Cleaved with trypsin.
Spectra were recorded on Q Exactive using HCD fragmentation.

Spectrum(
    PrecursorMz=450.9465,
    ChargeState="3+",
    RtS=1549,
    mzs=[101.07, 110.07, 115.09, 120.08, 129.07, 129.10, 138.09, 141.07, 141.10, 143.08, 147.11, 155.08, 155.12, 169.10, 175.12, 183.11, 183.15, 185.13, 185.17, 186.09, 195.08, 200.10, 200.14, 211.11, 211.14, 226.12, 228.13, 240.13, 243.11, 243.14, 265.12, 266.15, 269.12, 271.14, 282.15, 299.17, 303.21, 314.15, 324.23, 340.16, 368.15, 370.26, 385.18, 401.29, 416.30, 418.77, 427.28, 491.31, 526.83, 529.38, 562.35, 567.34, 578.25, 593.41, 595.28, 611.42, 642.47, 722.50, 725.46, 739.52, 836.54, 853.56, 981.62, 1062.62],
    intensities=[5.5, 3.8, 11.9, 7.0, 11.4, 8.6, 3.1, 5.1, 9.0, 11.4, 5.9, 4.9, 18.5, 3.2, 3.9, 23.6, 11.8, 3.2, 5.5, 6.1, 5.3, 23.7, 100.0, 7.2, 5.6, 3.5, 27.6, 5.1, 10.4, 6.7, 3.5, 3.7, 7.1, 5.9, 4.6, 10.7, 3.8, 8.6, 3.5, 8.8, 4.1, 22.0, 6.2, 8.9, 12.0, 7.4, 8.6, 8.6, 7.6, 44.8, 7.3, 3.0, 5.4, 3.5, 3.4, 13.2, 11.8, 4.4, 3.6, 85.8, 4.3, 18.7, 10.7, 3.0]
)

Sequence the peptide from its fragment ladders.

The precursor m/z of 450.9465 at charge 3+ translates to a neutral mass of 1349.818 Da.

y ladder (C-terminus first), start = water + proton (19.018):
y1 147.11: +128.09 = K
y2 303.21: +156.10 = R
y3 416.30: +113.09 = L/I
y4 529.38: +113.08 = L/I
y5 642.47: +113.09 = L/I
y6 739.52: +97.05 = P
y7 853.56: +114.04 = N
y ion 981.62: +128.06 = a mass that would fit Q, or A + G
What remains between the final y ion and the whole peptide (MH+)? 369.20 = a stretch that the mass alone does not identify

The b series goes from the N-terminus, and its starting value is a proton (1.007):
b2 228.13: +227.12 = a mass that would fit A + R, or L/I + N, or Q + V
b3 299.17: +71.04 = A

From b 299.17, y 981.62 and the neutral mass: 71.04 = A

What the steps support is [227.12 Da]AA[128.06 Da]NPLLLRK; they leave the rest open. Each L may be isoleucine.

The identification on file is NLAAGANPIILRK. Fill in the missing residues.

NL accounts for the 227.12 gap (calc. 227.127).
GA accounts for the 128.06 gap (calc. 128.059).
Calculated mass 1349.814 Da; observed 1349.818 Da.

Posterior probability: 99%
Peak labels:
* 101.07 = int. AG-CO
* 115.09 = int. AA-CO
* 129.07 = int. AG
* 129.10 = y1-H2O
* 143.08 = int. AA
* 147.11 = y1
* 183.15 = int. PI-CO
* 185.13 = int. LA
* 186.09 = int. AN
* 200.10 = int. AAG
* 200.14 = a2
* 211.11 = b2-NH3
* 211.14 = int. PI
* 228.13 = b2
* 243.11 = int. GAN
* 271.14 = int. AAGA
* 282.15 = b3-NH3
* 299.17 = b3
* 303.21 = y2
* 314.15 = int. AGAN
* 324.23 = int. PII
* 340.16 = int. GANP
* 370.26 = y6(2+)
* 416.30 = y3
* 418.77 = y7-NH3(2+)
* 427.28 = y7(2+)
* 491.31 = y9(2+)
* 526.83 = y10(2+)
* 529.38 = y4
* 562.35 = y11(2+)
* 593.41 = int. PIILR
* 595.28 = b7-NH3
* 642.47 = y5
* 722.50 = y6-NH3
* 739.52 = y6
* 836.54 = y7-NH3
* 853.56 = y7
* 981.62 = y9